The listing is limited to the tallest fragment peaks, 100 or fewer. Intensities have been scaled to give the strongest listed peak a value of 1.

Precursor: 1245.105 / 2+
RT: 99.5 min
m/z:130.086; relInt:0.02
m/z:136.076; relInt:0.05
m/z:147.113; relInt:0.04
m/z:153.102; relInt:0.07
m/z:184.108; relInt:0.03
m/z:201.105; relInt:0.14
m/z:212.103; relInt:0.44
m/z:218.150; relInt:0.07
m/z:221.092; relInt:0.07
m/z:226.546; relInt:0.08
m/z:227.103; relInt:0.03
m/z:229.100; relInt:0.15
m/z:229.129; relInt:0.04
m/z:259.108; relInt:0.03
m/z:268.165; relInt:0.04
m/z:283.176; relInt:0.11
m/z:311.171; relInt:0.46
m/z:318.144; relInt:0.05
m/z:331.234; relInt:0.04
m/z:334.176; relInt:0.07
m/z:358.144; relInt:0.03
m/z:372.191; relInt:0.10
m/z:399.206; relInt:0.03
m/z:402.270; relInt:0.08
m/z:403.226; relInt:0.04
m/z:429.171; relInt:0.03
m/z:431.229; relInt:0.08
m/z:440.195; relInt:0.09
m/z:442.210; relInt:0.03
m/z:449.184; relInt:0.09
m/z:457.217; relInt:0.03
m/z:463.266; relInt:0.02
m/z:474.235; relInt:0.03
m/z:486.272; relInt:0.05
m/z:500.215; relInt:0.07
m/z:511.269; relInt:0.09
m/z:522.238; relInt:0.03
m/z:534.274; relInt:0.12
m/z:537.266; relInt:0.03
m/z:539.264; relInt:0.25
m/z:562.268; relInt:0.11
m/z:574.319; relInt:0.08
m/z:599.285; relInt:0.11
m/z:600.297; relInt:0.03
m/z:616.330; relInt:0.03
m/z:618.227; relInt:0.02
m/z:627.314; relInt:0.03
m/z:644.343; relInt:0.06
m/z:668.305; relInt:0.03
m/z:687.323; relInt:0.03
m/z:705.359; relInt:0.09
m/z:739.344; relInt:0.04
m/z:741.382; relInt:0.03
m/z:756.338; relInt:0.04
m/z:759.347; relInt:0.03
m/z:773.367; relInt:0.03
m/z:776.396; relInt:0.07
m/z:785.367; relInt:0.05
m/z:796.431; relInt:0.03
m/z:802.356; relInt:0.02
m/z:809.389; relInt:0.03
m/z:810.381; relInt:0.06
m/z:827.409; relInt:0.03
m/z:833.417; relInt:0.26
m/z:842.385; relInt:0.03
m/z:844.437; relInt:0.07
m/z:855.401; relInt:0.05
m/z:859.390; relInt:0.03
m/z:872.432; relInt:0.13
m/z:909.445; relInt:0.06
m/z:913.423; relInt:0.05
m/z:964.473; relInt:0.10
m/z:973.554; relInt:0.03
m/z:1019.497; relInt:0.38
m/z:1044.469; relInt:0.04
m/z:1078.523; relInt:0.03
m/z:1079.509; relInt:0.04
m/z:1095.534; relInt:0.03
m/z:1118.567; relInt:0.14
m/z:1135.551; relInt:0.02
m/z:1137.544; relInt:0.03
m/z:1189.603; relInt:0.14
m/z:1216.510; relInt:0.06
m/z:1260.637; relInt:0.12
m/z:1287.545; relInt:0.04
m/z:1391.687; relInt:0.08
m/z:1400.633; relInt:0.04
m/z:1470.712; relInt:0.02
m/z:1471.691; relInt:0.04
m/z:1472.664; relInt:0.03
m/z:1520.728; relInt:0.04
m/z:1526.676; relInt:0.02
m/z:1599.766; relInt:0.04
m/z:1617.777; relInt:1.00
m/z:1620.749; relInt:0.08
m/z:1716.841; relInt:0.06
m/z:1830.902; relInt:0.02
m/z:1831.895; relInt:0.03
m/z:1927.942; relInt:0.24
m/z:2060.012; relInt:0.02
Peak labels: 1617.777 y16 | 311.171 internal PNV | 212.103 internal PN | 1019.497 y10 | 833.417 y9 | 539.264 internal PMPNV | 1927.942 y19 | 229.100 internal PM | 201.105 internal PM-CO | 1118.567 y11 | 1189.603 y12 | 872.432 b8 | 534.274 a5 | 1260.637 y13 | 599.285 internal PEMAAV | 562.268 b5 | 964.473 y19²⁺ | 440.195 internal PMPN | 705.359 y7 | 574.319 y6 | 402.270 y4 | 1391.687 y14 | 431.229 b4 | 334.176 b3 | 500.215 internal PEMAA | 844.437 a8 | 218.150 y2 | 776.396 y8 | 221.092 b2 | 1716.841 y17 | 855.401 b8-NH3 | 136.076 Imm-Y | 147.113 y1 | 331.234 y3 | 756.338 b7-NH3 | 268.165 internal GLP | 1520.728 y15 | 1599.766 y16-H2O | 809.389 y16²⁺ | 1078.523 y21²⁺ | 1831.895 y18 isotope | 442.210 internal MPNV | 668.305 internal PNVPEM | 399.206 internal GLPM | 358.144 internal PEM | 537.266 internal PNVPE | 773.367 b7 | 227.103 internal PE | 184.108 internal PN-CO | 1830.902 y18 | 1470.712 b14 | 130.086 y1-NH3
Call: YGLPMPNVPEMAAVWGAMGDALAK (near certain)
Mods: none; Matched intensity: 74%; Backbone bonds with an ion: 21 of 23; Protein match: Maltose-binding periplasmic protein (Ferpe_0984, H9UC51); Protein positions: 348-371; Precursor neutral mass: 2488.195 Da; Order taken from the database: Y1-G2, G19-D20

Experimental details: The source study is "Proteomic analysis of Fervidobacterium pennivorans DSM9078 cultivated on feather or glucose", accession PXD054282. Species sampled: Fervidobacterium pennivorans DSM 9078. Sample conditions: strain: DSM 9078; genome: CP003260. Protease used: trypsin. What were the spectra measured on? Orbitrap Exploris 480.